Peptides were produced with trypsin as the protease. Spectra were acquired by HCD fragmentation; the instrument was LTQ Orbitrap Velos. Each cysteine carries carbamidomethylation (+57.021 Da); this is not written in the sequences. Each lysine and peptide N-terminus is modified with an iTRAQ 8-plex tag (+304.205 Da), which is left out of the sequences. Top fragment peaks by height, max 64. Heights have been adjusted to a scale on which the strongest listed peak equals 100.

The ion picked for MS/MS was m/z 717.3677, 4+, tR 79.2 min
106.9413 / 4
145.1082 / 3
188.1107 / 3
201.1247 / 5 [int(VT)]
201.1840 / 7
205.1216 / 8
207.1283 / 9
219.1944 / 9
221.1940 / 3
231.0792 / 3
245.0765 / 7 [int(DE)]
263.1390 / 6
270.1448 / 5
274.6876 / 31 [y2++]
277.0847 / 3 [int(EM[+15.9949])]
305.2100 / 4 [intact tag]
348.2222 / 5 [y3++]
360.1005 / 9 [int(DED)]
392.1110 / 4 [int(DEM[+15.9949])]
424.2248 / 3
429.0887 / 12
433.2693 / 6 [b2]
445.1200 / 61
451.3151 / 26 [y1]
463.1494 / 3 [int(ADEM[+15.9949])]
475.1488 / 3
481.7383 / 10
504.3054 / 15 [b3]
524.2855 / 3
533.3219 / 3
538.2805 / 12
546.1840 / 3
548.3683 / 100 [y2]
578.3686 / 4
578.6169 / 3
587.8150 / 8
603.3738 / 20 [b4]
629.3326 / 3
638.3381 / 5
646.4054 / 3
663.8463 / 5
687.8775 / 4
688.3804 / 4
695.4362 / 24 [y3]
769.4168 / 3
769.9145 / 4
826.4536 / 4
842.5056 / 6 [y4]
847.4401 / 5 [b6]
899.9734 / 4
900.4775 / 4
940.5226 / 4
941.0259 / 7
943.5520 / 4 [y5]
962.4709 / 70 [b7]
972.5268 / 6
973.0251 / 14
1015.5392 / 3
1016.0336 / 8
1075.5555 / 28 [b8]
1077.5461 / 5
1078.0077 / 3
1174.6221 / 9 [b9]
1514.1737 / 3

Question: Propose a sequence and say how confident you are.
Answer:
- GAAVDEDIVTSVADEM[+15.9949]TFFPK: 0.99